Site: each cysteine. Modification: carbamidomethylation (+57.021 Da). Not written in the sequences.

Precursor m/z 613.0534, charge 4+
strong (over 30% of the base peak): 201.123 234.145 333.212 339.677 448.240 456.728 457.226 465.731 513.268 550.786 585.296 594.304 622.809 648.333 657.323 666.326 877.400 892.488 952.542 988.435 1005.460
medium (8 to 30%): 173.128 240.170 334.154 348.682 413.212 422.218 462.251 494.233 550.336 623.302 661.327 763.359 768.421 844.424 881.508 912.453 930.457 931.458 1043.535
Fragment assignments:
b(13)-H2O 2+	657.323
b(10) 2+	550.786
y(7)	877.400
b(8)-H2O 2+ isotope	457.226
b(8)-H2O 2+	456.728
y(5)	648.333
b(8) 2+	465.731
y(8)-NH3	988.435
y(2)	234.145
b(13) 2+	666.326
b(4)	448.240
b(11)-H2O 2+	585.296
b(9)-H2O 2+	513.268
b(12) 2+	622.809
y(3)	333.212
int(SL)	201.123
b(11) 2+	594.304
b(6)-H2O 2+	339.677
y(8)	1005.460
y(4)	462.251
y(6)	763.359
b(8) isotope	931.458
b(6) 2+	348.682
b(9)	1043.535
b(8)	930.457
y(8)-H2O 2+	494.233
b(8)-H2O	912.453
b(7)-H2O 2+	413.212
int(SL-CO)	173.128
b(7) 2+	422.218
First choice: RGPHFTFSLGSGSLQNDWEVSK
Chance of being right: 99%
Not ruled out: nothing close
Formula: C109H161N31O34
Calculated monoisotopic mass: 2448.1822 Da
Precursor mass error: +0.9 ppm
Intensity explained: 84%
Backbone bonds with an ion: 16 of 21
Precursor neutral mass: 2448.184 Da
Order not shown by the fragments: R1-H4, F5-T6, S21-K22

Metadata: The sample originates from Homo sapiens. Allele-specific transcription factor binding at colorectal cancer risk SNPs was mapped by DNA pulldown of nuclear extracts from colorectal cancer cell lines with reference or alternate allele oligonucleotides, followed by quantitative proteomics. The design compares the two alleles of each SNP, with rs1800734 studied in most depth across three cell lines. Sample details: strain: LoVo. The technique used to fragment the peptides was HCD.